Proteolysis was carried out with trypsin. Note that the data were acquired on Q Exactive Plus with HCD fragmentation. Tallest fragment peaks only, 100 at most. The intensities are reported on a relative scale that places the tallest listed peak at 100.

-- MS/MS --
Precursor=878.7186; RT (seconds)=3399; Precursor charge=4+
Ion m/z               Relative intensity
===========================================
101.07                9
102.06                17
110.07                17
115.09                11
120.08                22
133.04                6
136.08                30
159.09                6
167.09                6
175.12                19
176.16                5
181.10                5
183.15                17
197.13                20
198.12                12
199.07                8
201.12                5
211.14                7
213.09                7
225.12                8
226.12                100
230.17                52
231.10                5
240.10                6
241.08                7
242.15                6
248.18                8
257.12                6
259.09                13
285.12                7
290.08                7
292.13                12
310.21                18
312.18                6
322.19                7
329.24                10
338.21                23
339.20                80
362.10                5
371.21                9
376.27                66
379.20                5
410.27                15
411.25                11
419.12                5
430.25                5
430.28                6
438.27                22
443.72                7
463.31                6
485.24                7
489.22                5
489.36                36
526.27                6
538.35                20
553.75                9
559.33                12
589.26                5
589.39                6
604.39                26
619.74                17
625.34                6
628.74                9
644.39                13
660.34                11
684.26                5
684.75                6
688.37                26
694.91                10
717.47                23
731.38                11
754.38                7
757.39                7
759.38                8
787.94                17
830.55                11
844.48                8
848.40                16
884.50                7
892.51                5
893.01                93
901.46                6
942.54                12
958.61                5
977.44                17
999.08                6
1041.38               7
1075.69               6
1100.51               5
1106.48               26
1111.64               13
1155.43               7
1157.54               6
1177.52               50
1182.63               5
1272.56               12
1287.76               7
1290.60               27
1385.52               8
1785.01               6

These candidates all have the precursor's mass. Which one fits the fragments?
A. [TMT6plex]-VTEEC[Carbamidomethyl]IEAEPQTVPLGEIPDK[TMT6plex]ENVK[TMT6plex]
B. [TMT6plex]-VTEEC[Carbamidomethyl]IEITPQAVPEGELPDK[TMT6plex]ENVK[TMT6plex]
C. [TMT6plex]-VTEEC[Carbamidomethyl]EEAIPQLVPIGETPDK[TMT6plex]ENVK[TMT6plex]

[TMT6plex]-VTEEC[Carbamidomethyl]EEAIPQLVPIGETPDK[TMT6plex]ENVK[TMT6plex], choice C.

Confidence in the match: 99%
Identified fragments:
893.01  y12++
339.20  internal IPQ
376.27  y1+
230.17  intact tag
1177.52  b8+
1290.60  b9+
1106.48  b7+
688.37  b4+
438.27  internal PQLV
538.35  y5++
310.21  internal LVP
787.94  y10++
102.06  imm. E
977.44  b6+
848.40  b5+
644.39  y7++
1111.64  y16++
942.54  y13++
559.33  b3+
694.91  y8++
329.24  b1+
101.07  imm. Q
844.48  y11++
884.50  y12-NH3++
1287.76  y7+
133.04  imm. C(cam)
999.08  y14++
1785.01  y12+
430.28  b2+
589.39  y3+
1075.69  y5+
419.12  internal EEC[Carbamidomethyl]